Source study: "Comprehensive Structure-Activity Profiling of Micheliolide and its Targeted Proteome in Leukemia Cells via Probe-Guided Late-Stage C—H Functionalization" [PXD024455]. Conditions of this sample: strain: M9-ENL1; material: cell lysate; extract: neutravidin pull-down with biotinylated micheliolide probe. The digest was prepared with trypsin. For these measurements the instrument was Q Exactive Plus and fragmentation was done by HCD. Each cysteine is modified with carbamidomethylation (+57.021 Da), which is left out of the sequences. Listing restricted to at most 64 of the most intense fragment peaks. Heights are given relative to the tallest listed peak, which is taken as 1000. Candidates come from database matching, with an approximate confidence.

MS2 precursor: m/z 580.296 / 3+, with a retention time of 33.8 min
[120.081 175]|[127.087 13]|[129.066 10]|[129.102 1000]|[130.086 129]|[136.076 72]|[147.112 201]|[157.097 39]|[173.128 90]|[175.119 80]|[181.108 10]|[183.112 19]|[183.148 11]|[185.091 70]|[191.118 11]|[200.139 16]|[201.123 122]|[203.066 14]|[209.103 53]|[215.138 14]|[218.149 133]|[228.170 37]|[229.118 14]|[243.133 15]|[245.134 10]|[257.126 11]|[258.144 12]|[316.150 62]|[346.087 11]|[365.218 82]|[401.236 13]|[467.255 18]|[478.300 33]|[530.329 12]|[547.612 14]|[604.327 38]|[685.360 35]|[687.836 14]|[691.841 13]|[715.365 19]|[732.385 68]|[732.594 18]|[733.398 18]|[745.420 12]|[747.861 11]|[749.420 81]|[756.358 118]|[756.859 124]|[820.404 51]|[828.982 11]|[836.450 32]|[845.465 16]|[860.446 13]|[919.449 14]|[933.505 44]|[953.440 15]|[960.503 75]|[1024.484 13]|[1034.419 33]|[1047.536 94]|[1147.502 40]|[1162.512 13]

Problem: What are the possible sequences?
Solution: VKEDRFENNELFAK
Match confidence: confident, 99%

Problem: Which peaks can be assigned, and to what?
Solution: 120.08 = immonium F, 129.10 = y1-H2O, 130.09 = y1-NH3, 147.11 = y1, 183.11 = y3++, 200.14 = y2-H2O, 201.12 = y2-NH3, 218.15 = y2, 228.17 = b2, 365.22 = y3, 478.30 = y4, 687.84 = b11++, 691.84 = y11++, 756.36 = y12++, 756.86 = y12++ isotope, 820.40 = y13++

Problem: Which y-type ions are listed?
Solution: y1, y2, y3, y4, y11, y12 and y13.

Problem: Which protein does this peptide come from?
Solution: Protein diaphanous homolog 1 (DIAPH1, O60610), residues 801 to 814.